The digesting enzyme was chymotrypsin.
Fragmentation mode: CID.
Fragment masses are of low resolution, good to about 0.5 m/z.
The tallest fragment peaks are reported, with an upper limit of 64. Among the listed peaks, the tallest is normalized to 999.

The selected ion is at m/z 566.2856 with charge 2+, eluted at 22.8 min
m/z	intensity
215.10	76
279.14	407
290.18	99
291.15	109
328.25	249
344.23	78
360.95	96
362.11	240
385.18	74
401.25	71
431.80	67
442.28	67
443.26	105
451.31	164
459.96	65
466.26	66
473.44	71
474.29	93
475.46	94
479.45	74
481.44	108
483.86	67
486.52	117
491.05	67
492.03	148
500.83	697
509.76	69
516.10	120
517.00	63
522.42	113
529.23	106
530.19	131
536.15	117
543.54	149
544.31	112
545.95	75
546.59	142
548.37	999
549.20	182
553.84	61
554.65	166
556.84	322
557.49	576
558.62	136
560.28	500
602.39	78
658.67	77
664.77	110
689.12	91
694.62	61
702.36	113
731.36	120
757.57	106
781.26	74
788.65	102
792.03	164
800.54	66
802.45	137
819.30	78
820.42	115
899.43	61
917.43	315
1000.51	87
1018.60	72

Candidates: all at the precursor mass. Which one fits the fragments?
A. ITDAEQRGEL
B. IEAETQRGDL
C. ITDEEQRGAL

Answer: A
Matched b and y ions: 13 for A, 8 for B and 9 for C.

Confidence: very high, 99%
Assigned peaks:
b2	215.10
b4	401.25
y4	474.29
b9++ or y9-H2O++	500.83
y9++	509.76
b5	530.19
prec-H2O++	557.49
y5	602.39
y6	731.36
y7	802.45
y8-H2O	899.43
y8	917.43
b9	1000.51
y9	1018.60